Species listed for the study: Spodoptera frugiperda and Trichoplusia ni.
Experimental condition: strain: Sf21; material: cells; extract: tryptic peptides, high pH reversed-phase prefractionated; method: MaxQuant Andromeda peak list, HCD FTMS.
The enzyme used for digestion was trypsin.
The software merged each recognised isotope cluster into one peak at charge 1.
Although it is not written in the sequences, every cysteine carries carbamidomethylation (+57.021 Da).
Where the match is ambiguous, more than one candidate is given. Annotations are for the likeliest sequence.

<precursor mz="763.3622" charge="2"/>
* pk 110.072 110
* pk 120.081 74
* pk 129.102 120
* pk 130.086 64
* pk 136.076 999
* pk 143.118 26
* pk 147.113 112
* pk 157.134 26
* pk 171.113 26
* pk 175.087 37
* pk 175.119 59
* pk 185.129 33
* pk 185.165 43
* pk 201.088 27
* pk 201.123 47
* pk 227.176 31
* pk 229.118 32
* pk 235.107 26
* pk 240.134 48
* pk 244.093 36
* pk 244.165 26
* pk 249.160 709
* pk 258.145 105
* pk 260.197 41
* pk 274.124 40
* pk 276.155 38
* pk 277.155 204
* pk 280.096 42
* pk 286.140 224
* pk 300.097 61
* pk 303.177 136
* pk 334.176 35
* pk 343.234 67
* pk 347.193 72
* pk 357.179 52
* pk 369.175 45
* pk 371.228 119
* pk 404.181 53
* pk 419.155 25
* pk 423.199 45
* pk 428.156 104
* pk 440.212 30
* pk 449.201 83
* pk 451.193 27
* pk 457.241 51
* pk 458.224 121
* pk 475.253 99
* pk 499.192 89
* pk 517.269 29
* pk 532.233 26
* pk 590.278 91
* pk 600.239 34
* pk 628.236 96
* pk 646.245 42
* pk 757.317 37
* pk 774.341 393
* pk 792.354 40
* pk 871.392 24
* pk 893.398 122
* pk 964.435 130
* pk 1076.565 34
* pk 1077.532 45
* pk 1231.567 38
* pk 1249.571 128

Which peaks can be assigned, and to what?
m/z 129.102: y1-18
m/z 130.086: y1-17
m/z 136.076: Y immonium
m/z 143.118: LG-28 internal
m/z 147.113: y1
m/z 157.134: LA-28 internal
m/z 171.113: LG internal
m/z 185.129: LA internal
m/z 201.088: AE internal
m/z 201.123: DL-28 internal
m/z 229.118: DL internal
m/z 244.093: DQ internal
m/z 249.160: a2
m/z 258.145: y2-18
m/z 276.155: y2
m/z 277.155: b2
m/z 286.140: LGD internal
m/z 334.176: b3
m/z 347.193: y3
m/z 357.179: GDLA internal
m/z 419.155: TW(+15.99)D internal
m/z 449.201: b4
m/z 457.241: y4-18
m/z 458.224: y4-17
m/z 475.253: y4
m/z 590.278: y5
m/z 774.341: y6-18
m/z 792.354: y6
m/z 893.398: y7
m/z 964.435: y8
m/z 1231.567: y11-18
m/z 1249.571: y11

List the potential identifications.
YLGDLATW(+15.99)DQAEK - 90%

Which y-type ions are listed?
y1, y2, y3, y4, y5, y6, y7, y8 and y11.

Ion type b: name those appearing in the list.
b2, b3 and b4.

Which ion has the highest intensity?
The peak at m/z 136.076 is Y immonium: the immonium ion of tyrosine.

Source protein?
threonine--tRNA ligase (LOC118265931, A0A9R0DP05, Spodoptera frugiperda), residues 507 to 519; it is shared, with other genes numbering 2.